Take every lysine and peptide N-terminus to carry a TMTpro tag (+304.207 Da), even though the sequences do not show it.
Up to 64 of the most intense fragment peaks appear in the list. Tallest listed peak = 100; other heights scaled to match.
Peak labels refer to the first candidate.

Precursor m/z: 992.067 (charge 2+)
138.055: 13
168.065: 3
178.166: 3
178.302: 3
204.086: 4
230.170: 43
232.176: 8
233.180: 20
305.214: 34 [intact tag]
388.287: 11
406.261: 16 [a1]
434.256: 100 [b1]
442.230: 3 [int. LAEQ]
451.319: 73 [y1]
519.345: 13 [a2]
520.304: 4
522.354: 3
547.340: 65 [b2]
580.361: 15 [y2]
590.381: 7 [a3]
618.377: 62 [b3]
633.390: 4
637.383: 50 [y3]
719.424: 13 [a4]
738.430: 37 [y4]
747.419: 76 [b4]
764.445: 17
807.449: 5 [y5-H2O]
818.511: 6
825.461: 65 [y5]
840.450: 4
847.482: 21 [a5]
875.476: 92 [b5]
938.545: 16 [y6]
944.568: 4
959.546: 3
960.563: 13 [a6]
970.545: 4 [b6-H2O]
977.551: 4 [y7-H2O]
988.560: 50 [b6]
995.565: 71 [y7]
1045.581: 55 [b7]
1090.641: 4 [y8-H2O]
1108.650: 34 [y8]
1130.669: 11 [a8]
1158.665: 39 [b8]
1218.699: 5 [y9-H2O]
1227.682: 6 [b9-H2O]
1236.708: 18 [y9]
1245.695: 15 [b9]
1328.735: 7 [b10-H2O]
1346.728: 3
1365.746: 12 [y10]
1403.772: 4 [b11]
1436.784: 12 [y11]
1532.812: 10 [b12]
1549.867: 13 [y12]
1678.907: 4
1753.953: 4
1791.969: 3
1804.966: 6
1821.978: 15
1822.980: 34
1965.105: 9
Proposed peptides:
1) ELAEQLGLSTGEK, 0.99
Bonds covered: 12 of 12; Protein match: Eukaryotic translation initiation factor 3 subunit G (Eif3g, Q9Z1D1); Neutral mass: 1982.119 Da

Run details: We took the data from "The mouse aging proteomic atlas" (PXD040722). The sample derives from Mus musculus. Sample details: strain: C57BL/6J; genotype: wild type; mixed in run: ages 6, 15, 24 and 30 months. Proteins were subjected to digestion with trypsin. Recorded on Orbitrap Fusion Lumos.